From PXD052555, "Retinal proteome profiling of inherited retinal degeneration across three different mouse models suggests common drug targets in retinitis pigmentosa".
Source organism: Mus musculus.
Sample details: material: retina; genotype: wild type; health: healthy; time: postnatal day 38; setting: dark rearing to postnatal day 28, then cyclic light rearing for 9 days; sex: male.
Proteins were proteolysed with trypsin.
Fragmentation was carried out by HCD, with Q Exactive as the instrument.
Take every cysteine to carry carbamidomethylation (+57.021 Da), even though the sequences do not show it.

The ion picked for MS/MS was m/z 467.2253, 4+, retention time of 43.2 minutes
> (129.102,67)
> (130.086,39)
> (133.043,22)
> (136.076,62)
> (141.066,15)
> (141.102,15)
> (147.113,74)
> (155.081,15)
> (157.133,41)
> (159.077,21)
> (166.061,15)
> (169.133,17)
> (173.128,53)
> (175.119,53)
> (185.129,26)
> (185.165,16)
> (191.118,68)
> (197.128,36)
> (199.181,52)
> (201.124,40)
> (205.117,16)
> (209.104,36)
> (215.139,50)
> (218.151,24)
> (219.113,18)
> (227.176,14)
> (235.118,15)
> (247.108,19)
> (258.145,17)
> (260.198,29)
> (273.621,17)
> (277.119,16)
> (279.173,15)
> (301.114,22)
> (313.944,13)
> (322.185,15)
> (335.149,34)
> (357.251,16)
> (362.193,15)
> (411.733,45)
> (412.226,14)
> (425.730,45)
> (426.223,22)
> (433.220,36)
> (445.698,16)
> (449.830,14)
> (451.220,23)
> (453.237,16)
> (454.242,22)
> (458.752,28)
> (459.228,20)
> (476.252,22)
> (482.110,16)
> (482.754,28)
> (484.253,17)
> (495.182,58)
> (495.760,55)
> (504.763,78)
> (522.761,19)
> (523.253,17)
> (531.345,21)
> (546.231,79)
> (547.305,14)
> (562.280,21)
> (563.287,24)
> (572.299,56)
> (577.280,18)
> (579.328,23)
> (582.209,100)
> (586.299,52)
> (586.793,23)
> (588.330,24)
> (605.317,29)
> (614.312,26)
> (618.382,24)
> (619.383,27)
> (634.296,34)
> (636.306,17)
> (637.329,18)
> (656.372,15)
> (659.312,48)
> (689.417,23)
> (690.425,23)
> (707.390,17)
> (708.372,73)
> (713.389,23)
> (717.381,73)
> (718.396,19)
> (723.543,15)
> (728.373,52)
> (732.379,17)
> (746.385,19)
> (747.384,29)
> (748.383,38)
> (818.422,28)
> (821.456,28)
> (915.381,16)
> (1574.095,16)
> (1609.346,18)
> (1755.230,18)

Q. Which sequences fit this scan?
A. VSRELAGHTGYLSCCR
Probability: 0.99

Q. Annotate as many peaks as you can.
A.
  133.043 Imm-C(cam)
  136.076 Imm-Y
  175.119 y1
  335.149 y2
  425.730 b8++
  454.242 b4-H2O
  476.252 b9++
  495.182 y3
  495.760 b10-H2O++
  504.763 b10++
  582.209 y4
  586.299 b11++
  656.372 b6
  713.389 b7
  915.381 y7

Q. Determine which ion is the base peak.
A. m/z 582.209, ion y4, the last 4 residues (SCCR), charge 1+.

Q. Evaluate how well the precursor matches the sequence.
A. The expected m/z is 467.2241, making the error +2.6 ppm.